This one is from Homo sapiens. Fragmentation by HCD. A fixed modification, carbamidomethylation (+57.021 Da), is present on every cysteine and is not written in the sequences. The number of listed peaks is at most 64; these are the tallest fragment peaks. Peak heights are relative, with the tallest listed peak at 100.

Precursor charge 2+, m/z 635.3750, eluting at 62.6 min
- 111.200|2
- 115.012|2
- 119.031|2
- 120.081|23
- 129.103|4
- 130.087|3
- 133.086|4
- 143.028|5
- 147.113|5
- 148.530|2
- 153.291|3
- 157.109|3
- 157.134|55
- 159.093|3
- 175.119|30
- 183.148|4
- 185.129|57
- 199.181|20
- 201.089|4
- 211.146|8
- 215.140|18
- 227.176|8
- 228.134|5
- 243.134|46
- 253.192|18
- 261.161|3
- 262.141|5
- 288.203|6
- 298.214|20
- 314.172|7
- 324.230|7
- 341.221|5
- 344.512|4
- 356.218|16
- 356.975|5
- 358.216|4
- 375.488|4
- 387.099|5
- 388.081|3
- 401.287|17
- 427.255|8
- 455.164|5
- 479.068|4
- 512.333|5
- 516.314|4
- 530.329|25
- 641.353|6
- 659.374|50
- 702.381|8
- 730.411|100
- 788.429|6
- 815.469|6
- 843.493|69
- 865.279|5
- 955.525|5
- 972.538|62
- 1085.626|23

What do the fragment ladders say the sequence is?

The precursor ion (m/z 635.3750, charge 2+) has a neutral mass of 1268.735 Da.

Take water plus a proton (19.018) as the start and read the y series from the C-terminus:
y1 175.119: +156.101 = R
y2 288.203: +113.084 = L/I
y3 401.287: +113.084 = L/I
y4 530.329: +129.042 = E
y5 659.374: +129.045 = E
y6 730.411: +71.037 = A
y7 843.493: +113.082 = L/I
y8 972.538: +129.045 = E
y9 1085.626: +113.088 = L/I
How far from the last y ion to MH+? 184.12 = maybe A + L/I; order not shown

b ions, from the N-terminus, starting at a proton (1.007):
b2 185.129: +184.122 = maybe A + L/I; order not shown
b3 298.214: +113.085 = L/I
b4 427.255: +129.041 = E

Sequence with mass gaps: [184.122]LELAEELLR. Read L as L or I.

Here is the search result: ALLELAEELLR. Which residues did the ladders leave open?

AL accounts for the 184.122 gap (calc. 184.121).
Calculated mass 1268.734 Da; observed 1268.735 Da.

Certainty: almost certain, 99%
Explained peaks: 157.109 (y1-H2O); 157.134 (a2); 175.119 (y1); 185.129 (b2); 199.181 (int LL-CO); 201.089 (int AE); 215.140 (int LE-CO); 227.176 (int LL); 243.134 (int LE); 288.203 (y2); 298.214 (b3); 314.172 (int ELA); 356.218 (int LLE); 401.287 (y3); 427.255 (b4); 530.329 (y4); 659.374 (y5); 730.411 (y6); 843.493 (y7); 972.538 (y8); 1085.626 (y9)